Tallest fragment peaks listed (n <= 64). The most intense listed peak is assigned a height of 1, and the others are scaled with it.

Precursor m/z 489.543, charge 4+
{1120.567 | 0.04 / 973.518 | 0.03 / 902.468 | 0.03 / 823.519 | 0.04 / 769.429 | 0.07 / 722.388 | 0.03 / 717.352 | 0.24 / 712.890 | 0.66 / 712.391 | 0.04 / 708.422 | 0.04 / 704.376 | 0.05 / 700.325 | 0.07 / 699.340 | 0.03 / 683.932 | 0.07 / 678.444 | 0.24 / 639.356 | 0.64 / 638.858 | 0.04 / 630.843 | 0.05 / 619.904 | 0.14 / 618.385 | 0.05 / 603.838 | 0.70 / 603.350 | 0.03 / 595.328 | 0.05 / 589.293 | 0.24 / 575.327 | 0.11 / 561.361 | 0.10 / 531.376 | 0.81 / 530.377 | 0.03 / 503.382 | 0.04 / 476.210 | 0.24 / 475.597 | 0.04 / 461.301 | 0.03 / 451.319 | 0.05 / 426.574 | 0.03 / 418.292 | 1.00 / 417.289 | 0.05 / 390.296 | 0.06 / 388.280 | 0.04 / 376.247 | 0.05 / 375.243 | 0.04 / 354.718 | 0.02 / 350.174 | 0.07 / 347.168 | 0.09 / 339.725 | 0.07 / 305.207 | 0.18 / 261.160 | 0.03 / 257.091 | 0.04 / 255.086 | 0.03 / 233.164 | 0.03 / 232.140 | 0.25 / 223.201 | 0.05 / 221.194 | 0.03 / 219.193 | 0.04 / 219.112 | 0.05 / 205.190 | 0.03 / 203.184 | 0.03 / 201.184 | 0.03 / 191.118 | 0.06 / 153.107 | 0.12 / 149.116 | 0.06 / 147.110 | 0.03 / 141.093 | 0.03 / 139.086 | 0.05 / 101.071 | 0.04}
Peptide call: [+304.2054]-LIFAGK[+304.2054]QLEDGR (confidence 99%)
PTMs: an iTRAQ 8-plex tag on the N-terminus and an iTRAQ 8-plex tag on K6; Share of listed intensity explained: 81%; Cleavages seen: 10 of 11; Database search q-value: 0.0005; Measured neutral mass: 1954.143 Da
Fragment assignments: [(101.07, "immonium Q"), (191.12, "int FA-28"), (219.11, "int FA"), (232.14, "y2"), (233.16, "int IF-28"), (261.16, "int IF"), (347.17, "y3"), (350.17, "y6-18^2+"), (390.30, "a1"), (418.29, "b1"), (426.57, "y9^3+"), (475.60, "y10^3+"), (476.21, "y4"), (503.38, "a2"), (531.38, "b2"), (561.36, "int K[+304.2054]Q"), (575.33, "y7^2+"), (589.29, "y5"), (595.33, "y8-17^2+"), (603.84, "y8^2+"), (618.39, "int GK[+304.2054]Q"), (619.90, "b6^2+"), (630.84, "y9-17^2+"), (639.36, "y9^2+"), (678.44, "b3"), (683.93, "b7^2+"), (699.34, "y6-18"), (700.33, "y6-17"), (704.38, "y10-17^2+"), (712.89, "y10^2+"), (717.35, "y6"), (769.43, "y11^2+")]

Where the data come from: The sample was obtained from Phaeodactylum tricornutum. Recorded for this sample: material: cells. The proteins had been digested by trypsin. Measurements were performed with LTQ Orbitrap Velos as the instrument.